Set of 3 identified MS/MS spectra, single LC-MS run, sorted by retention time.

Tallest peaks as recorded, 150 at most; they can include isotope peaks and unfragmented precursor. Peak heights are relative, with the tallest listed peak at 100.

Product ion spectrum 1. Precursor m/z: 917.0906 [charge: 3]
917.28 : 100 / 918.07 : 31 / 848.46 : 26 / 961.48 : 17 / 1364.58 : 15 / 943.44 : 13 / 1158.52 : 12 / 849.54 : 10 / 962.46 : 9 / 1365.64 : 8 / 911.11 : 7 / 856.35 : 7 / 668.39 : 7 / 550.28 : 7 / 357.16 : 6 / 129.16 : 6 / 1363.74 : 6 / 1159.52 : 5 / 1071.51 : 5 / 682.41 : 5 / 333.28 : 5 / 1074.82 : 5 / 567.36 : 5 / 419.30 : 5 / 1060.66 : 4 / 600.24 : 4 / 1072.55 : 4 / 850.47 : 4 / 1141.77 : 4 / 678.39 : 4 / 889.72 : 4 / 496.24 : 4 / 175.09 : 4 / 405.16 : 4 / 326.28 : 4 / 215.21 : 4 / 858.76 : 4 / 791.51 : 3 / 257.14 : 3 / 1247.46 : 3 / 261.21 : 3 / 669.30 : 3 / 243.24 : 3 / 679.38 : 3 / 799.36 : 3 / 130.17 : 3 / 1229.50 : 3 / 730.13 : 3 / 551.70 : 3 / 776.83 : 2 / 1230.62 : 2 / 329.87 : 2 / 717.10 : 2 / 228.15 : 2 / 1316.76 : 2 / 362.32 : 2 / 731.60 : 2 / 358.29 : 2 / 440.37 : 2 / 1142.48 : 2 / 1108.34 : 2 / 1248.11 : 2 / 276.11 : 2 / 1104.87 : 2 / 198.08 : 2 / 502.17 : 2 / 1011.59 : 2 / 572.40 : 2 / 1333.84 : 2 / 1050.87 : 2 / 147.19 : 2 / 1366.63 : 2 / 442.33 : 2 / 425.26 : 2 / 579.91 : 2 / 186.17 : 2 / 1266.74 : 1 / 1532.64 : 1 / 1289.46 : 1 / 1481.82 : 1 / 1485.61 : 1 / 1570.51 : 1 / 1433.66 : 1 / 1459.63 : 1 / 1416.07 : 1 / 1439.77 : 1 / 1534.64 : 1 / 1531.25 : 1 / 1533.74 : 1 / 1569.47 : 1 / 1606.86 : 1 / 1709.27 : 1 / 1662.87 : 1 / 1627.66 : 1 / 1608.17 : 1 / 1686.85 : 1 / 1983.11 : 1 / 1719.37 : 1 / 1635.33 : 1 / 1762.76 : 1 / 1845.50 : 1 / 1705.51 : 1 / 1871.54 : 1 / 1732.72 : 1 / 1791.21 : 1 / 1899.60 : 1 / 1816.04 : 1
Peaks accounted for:
* 175.09 = y1
* 276.11 = y2
* 333.28 = y3
* 496.24 = y4
* 567.36 = y5
* 668.39 = y6
* 799.36 = y7
* 856.35 = y8
* 943.44 = y9
* 1071.51 = y10
* 1158.52 = y11
* 579.91 = y11++
* 1229.50 = y12
* 1247.46 = y24++
* 129.16 = b2
* 257.14 = b3
* 572.40 = b6
* 550.28 = y5-NH3
* 442.33 = b5-NH3
* 911.11 = prec-H2O+++
* 669.30 = y6 isotope
* 1159.52 = y11 isotope
* 1230.62 = y12 isotope
Top candidate: AGQCVIGLQM[+15.9949]GTNKCASQSGMTAYGTR (strong, 90%)

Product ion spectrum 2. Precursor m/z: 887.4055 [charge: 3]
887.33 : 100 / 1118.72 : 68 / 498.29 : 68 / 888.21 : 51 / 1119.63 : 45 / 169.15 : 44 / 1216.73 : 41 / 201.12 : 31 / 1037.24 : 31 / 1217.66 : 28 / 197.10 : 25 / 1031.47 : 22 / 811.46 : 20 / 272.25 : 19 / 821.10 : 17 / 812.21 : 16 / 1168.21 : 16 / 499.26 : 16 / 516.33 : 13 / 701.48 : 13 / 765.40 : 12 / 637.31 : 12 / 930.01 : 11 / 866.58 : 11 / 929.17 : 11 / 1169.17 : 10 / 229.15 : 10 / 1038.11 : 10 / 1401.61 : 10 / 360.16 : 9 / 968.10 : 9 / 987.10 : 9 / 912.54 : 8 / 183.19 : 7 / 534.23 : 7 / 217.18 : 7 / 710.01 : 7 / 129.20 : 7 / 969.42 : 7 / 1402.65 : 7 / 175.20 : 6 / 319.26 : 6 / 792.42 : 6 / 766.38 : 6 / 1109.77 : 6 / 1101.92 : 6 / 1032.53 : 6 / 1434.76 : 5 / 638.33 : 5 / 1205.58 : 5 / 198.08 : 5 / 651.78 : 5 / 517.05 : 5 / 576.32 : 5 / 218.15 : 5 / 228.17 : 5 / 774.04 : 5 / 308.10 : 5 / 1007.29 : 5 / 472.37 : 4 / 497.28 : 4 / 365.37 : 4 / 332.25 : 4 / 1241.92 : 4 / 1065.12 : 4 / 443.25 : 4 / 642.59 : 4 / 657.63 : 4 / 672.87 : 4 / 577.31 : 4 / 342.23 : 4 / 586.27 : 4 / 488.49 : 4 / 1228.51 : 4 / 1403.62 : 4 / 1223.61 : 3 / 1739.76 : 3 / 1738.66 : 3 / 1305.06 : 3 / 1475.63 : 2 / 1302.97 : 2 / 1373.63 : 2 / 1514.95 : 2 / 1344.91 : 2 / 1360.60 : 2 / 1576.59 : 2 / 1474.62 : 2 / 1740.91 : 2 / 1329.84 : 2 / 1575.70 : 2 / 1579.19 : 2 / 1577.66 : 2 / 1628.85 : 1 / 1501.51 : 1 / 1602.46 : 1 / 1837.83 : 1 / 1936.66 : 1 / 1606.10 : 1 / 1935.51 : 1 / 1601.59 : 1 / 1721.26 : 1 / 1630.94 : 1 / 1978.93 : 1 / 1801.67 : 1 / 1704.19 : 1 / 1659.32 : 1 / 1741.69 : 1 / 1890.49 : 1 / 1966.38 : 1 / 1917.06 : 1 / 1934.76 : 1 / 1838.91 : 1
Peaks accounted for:
* 175.20 = y1
* 272.25 = y2
* 498.29 = y4
* 1031.47 = y9
* 516.33 = y9++
* 821.10 = y14++
* 929.17 = y16++
* 1037.24 = y18++
* 1118.72 = y19++
* 1168.21 = y20++
* 1216.73 = y21++
* 811.46 = y21+++
* 229.15 = b2
* 637.31 = b11++
* 1401.61 = b12
* 701.48 = b12++
* 1109.77 = y19-H2O++
* 308.10 = b3-H2O
* 201.12 = a2
* 499.26 = y4 isotope
* 1032.53 = y9 isotope
* 1402.65 = b12 isotope
Top candidate: EVPVYTDSEPRQEVPMCSDPEPR (strong, 90%)

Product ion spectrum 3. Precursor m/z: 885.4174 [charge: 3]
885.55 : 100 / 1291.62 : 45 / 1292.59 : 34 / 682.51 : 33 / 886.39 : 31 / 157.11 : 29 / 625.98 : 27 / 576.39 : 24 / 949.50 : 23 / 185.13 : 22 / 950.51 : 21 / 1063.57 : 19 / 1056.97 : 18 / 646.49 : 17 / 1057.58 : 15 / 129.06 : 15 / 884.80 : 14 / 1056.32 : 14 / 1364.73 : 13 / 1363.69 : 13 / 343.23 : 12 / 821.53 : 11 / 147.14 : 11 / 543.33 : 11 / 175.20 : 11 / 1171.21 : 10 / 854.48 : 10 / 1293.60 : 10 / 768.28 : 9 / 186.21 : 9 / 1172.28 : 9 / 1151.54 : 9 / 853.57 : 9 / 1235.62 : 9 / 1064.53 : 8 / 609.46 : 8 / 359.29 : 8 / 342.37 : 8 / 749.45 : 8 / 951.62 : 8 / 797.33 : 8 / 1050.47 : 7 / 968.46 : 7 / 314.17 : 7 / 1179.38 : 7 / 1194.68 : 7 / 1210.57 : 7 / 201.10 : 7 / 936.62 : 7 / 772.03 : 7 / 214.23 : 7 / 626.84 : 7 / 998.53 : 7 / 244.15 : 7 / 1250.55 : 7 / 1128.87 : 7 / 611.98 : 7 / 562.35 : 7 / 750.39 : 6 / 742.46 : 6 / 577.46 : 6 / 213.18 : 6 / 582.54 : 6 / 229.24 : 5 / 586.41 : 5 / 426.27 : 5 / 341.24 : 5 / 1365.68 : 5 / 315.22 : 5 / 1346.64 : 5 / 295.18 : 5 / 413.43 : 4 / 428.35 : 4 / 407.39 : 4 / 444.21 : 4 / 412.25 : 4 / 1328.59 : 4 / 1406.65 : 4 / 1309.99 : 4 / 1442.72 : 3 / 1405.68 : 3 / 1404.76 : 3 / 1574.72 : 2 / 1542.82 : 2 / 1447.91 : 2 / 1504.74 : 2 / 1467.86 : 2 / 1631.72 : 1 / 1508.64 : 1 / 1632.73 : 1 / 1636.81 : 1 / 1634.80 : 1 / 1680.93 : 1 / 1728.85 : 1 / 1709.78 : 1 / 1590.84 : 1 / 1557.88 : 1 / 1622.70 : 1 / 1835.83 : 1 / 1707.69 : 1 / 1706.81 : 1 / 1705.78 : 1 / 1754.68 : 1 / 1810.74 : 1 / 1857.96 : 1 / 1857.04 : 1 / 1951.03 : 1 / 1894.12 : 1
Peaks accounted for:
* 147.14 = y1
* 407.39 = y3
* 949.50 = y8
* 1063.57 = y9
* 1194.68 = y10
* 1291.62 = y11
* 646.49 = y11++
* 1404.76 = y12
* 1056.97 = y18++
* 1171.21 = y20++
* 1235.62 = y21++
* 185.13 = b2
* 314.17 = b3
* 428.35 = b4
* 543.33 = b5
* 1151.54 = b10
* 576.39 = b10++
* 1250.55 = b11
* 625.98 = b11++
* 1363.69 = b12
* 682.51 = b12++
* 1705.78 = b15
* 853.57 = b15++
* 129.06 = y1-H2O
* 1346.64 = b12-NH3
* 1442.72 = b13-H2O
* 1574.72 = b14-NH3
* 157.11 = a2
* 1064.53 = y9 isotope
* 1292.59 = y11 isotope
* 1364.73 = b12 isotope
* 1706.81 = b15 isotope
Top candidate: ALENDPDCRHVIPMNPNTDDLFK (strong, 90%)

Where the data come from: organism=Homo sapiens. Sample details: strain: HEK; material: cell lysate; extract: GFP-Trap immunoprecipitation, on-bead trypsin/LysC digest; time: 2 days after transfection. Protein cleavage by trypsin. Spectra were recorded on Orbitrap Fusion using HCD fragmentation. Expect fragment mass errors of up to 0.5 m/z.